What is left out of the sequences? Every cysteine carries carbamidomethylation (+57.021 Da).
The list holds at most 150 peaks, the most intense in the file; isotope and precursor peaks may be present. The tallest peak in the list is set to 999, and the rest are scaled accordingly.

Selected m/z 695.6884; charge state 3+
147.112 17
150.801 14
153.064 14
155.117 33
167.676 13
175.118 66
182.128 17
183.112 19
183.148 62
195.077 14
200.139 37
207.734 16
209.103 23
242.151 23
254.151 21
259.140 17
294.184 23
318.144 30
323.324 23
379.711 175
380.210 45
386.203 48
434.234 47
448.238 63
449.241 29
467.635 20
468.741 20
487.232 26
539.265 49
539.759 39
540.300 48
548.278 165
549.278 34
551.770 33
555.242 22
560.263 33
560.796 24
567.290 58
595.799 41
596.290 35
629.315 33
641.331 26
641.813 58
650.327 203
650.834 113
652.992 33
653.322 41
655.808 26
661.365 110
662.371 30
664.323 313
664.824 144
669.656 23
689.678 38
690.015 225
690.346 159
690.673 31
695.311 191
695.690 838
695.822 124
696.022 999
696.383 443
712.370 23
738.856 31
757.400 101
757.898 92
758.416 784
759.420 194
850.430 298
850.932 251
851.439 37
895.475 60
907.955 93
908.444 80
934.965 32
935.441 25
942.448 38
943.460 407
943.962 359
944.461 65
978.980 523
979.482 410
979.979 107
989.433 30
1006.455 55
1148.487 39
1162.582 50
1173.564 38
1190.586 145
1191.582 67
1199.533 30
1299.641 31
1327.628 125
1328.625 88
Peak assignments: y1 at 175.118, y4 at 434.234, y5 at 548.278, y6 at 661.365, y7 at 758.416, y7^2 at 379.711, y8 at 895.475, y8^2 at 448.238, y10^2 at 540.300, y13^2 at 757.400, y15^2 at 850.430, y16^2 at 907.955, y17^2 at 943.460, y18^2 at 978.980, y18^3 at 652.992, b2 at 200.139, b4 at 386.203, b9 at 1006.455, b11 at 1190.586, b11^2 at 595.799, b12 at 1327.628, b12^2 at 664.323, y2-NH3 at 259.140, y17-NH3^2 at 934.965, b2-H2O at 182.128, b2-NH3 at 183.112, b3-NH3 at 254.151, b6-NH3 at 555.242, b9-NH3 at 989.433, b10-NH3^2 at 551.770, b11-NH3 at 1173.564, b12-NH3^2 at 655.808, a11 at 1162.582, a12 at 1299.641, p-H2O^3 at 689.678, p-NH3^3 at 690.015, p^3 at 695.690, internal-AH at 209.103, y7^2+i at 380.210, y5+i at 549.278, y18^3+i at 653.322, y6+i at 662.371, b12^2+i at 664.824, p-NH3^3+i at 690.346, p^3+i at 696.022, y13^2+i at 757.898, y7+i at 759.420, y15^2+i at 850.932, y15^2+2i at 851.439, y17^2+i at 943.962, y17^2+2i at 944.461, y18^2+i at 979.482, y18^2+2i at 979.979, b11+i at 1191.582, b12+i at 1328.625
Candidate: KAADGEYRDIAHPINSATR [0.99]
PTMs: none | Matched intensity: 80% | Backbone bonds with an ion: 12 of 18 | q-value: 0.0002 | Species: Anaerostipes caccae | Observed mass: 2084.043 Da

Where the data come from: Species listed for the study: Anaerostipes caccae and Pseudoramibacter alactolyticus. Conditions of this sample: material: cells; time: mid-exponential phase. Cleaved with trypsin. Acquisition details: instrument Q Exactive, fragmentation HCD.